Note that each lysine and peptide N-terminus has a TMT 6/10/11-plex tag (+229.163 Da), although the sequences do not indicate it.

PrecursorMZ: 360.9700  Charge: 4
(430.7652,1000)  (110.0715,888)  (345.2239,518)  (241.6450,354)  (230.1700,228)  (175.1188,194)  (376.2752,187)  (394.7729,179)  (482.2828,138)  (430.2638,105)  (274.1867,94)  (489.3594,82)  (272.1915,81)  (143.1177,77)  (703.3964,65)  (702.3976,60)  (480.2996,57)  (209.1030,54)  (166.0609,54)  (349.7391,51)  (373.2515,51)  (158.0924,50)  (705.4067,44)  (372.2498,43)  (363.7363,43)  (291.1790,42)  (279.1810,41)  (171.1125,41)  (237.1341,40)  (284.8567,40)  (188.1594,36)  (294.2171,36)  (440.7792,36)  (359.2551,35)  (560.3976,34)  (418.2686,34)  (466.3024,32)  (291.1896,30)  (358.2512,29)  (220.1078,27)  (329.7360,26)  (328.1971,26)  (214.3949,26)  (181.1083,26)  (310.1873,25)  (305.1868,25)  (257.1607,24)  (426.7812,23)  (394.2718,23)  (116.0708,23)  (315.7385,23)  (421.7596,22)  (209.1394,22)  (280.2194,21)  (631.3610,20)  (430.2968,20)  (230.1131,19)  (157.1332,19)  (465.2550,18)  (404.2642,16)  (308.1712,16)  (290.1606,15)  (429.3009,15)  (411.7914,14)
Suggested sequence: KASDVHAVR
Estimated probability: 0.99
Other contenders: n/a
Chemical formula: C57[13C]8H111N17[15N]2O17 | Precursor error: -7.3 ppm | Intensity explained: 70% | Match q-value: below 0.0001 | From protein: Pyruvate kinase (PKM, A0A3Q2I196) | Location: 313-321 | Precursor neutral mass: 1439.851 Da
Fragment ions: 175.1188 y1, 274.1867 y2, 345.2239 y3, 482.2828 y4, 241.6450 y4++, 291.1790 y5++, 294.2171 b1++, 329.7360 b2++, 373.2515 b3++, 430.7652 b4++, 480.2996 b5++, 158.0924 y1-NH3, 257.1607 y2-NH3, 328.1971 y3-NH3, 465.2550 y4-NH3, 421.7596 b4-H2O++, 143.1177 int. AV-CO, 171.1125 int. AV, 181.1083 int. HA-CO, 209.1030 int. HA, 209.1394 int. VH-CO, 237.1341 int. VH, 308.1712 int. VHA, 110.0715 imm H, 230.1700 tag ion

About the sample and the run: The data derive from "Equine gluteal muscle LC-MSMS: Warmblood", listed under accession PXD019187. The sample material stems from Equus caballus. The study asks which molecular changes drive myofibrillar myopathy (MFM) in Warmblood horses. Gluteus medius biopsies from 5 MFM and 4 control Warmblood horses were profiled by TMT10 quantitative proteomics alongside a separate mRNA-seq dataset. Recorded for this sample: strain: Warmblood; material: gluteus medius muscle; mixed groups: myofibrillar myopathy and control horses in one TMT10 set; extract: RIPA buffer protein extract, tryptic peptides. Proteins were subjected to digestion with trypsin. Instrument for these spectra: Q Exactive HF.